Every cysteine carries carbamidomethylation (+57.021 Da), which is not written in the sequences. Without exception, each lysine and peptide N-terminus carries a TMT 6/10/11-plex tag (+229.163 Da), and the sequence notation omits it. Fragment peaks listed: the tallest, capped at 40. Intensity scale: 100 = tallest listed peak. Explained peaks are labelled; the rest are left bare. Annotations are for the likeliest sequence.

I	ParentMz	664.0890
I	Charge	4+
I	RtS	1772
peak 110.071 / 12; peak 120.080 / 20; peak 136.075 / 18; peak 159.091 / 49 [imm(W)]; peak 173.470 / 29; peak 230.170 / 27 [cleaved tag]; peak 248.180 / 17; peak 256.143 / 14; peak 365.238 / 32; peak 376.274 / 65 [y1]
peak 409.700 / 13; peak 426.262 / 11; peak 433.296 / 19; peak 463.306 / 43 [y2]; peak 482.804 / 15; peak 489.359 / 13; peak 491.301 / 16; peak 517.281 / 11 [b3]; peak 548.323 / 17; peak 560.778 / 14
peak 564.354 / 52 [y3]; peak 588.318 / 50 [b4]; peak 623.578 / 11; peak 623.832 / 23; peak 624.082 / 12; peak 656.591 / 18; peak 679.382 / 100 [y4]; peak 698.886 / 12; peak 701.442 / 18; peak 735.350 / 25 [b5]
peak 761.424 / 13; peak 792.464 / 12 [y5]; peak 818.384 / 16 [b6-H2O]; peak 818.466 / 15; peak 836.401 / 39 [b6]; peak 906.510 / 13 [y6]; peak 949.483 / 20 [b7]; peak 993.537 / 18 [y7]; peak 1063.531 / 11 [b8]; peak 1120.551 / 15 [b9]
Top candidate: GETAM(ox)TINGPWAWSNIDTSK, probability 99%
Monoisotopic mass: 2652.3259 Da; Precursor error: +0.4 ppm; Matched intensity: 60%; Bond coverage: 14 of 19; Source protein: Maltose/maltodextrin-binding periplasmic protein (malE, P0AEX9); Neutral mass: 2652.327 Da

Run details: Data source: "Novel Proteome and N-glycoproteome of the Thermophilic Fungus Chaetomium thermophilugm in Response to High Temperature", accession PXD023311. Species sampled: Thermochaetoides thermophila. Sample details: strain: CGMCC 3.17990; material: mycelium; medium: CCM medium; time: 3 days growth; temperature: 30, 50 and 55 °C mixed in one TMT set; fraction: 6. Proteolysis was carried out with trypsin. Instrument and fragmentation method: Q Exactive Plus, HCD.